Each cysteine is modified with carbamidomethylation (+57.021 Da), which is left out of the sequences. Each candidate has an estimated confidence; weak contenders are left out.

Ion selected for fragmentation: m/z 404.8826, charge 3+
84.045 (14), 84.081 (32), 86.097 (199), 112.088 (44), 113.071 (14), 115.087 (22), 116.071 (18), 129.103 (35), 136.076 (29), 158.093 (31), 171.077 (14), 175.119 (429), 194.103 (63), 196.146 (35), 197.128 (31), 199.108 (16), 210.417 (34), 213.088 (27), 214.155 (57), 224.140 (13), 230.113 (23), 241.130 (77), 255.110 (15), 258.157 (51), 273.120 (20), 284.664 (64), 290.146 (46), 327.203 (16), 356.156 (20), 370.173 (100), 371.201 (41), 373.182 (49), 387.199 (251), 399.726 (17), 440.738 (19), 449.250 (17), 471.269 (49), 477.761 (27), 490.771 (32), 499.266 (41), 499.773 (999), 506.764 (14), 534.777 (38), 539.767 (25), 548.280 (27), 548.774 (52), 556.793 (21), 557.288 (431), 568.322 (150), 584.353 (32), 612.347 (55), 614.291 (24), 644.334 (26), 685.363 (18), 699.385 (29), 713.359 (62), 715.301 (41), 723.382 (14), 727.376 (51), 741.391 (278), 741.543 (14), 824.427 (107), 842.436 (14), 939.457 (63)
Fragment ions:
imm L/I 86.097
imm R-NH3 112.088
y1-NH3 158.093
y1 175.119
y3^2+ 194.103
internal PD 213.088
internal TR 258.157
y2-NH3 273.120
y2 290.146
y3-NH3 370.173
y7^2+ 371.201
internal N(deam)TR 373.182
y3 387.199
y8-NH3^2+ 440.738
y8^2+ 449.250
y9-H2O^2+ 490.771
y9^2+ 499.773
y10-H2O^2+ 548.280
y10-NH3^2+ 548.774
y10^2+ 557.288
y6 644.334
a7 685.363
b7 713.359
y7-H2O 723.382
y7 741.391
Call: VN(deam)TRPSGIPDR 0.99
Modifications: deamidation on N2; Calculated mass: 1211.6258 Da; Error: +0.1 ppm; Intensity explained: 71%; Bonds covered: 9 of 10; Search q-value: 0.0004

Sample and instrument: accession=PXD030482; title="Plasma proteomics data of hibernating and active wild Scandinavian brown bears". The material is from Ursus arctos arctos. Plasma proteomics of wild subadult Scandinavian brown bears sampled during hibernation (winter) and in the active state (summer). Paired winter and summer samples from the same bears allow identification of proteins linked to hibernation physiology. Experimental condition: material: blood plasma (EDTA); extract: 50K MWCO filter permeate. The digesting enzyme was trypsin. Fragment spectra were generated by HCD and measured on Q Exactive HF.